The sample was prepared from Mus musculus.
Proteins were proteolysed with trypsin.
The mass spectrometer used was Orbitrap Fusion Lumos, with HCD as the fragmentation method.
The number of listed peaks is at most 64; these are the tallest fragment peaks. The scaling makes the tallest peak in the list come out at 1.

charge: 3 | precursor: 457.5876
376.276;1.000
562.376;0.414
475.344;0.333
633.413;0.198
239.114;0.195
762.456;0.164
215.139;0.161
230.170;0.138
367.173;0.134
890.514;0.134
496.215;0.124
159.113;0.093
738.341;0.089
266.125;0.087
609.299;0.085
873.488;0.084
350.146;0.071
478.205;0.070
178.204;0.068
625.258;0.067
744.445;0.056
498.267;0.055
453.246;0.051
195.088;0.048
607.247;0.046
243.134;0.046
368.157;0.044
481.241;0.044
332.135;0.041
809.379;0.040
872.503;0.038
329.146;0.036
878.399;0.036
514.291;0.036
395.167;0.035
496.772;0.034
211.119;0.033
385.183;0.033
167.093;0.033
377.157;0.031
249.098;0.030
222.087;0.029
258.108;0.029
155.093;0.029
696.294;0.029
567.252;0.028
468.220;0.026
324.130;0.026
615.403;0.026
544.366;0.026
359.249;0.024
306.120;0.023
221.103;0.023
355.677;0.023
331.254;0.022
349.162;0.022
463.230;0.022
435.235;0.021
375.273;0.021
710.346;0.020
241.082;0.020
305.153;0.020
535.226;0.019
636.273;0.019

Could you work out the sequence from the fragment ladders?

A neutral mass of 1369.741 Da follows from the precursor at m/z 457.5876 with charge 3+.

y ladder, read from the C-terminal end, beginning with water plus a proton (19.018):
y1 376.276: +357.258 = K(+229.16)
y2 475.344: +99.068 = V
y3 562.376: +87.032 = S
y4 633.413: +71.037 = A
y5 762.456: +129.043 = E
y6 890.514: +128.058 = Q
Difference between MH+ and the last y ion: 480.23 = a stretch that the mass alone does not identify

b ions: N-terminus first, starting mass one proton (1.007):
b2 243.134: +242.127 = possibly E + L/I
b4 481.241: +238.107 = possibly H + T
b5 609.299: +128.058 = Q
b6 738.341: +129.042 = E
b7 809.379: +71.038 = A
End of the b ladder to MH+ - H2O: 543.36 = a stretch that the mass alone does not identify

Reading, N- to C-terminus: <gap 242.127><gap 238.107>QEASVK(tmt) (unresolved stretches are given as masses).

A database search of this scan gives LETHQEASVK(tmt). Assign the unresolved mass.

Gap 242.127 -> LE (242.127)
Gap 238.107 -> TH (238.107)
Whole peptide: calculated 1369.740 Da, measured 1369.741.

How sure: confident, 99%
Assigned peaks:
ion	m/z
y1	376.276
y2	475.344
y3	562.376
y4	633.413
y5	762.456
y6	890.514
y7^2	514.291
b2	243.134
b4	481.241
b5	609.299
b5^2	305.153
b6	738.341
b7	809.379
y1-NH3	359.249
y3-H2O	544.366
y4-H2O	615.403
y5-H2O	744.445
y6-H2O	872.503
y6-NH3	873.488
b4-H2O	463.230
b8-H2O	878.399
a2	215.139
a4	453.246
a6	710.346
int. TH-CO	211.119
int. TH-H2O	221.103
int. TH	239.114
int. QE	258.108
int. HQ	266.125
int. QEA	329.146
int. THQ-H2O	349.162
int. ETH-H2O	350.146
int. THQ	367.173
int. ETH	368.157
int. HQE-H2O	377.157
int. HQE	395.167
int. ETHQ	496.215
whole tag	230.170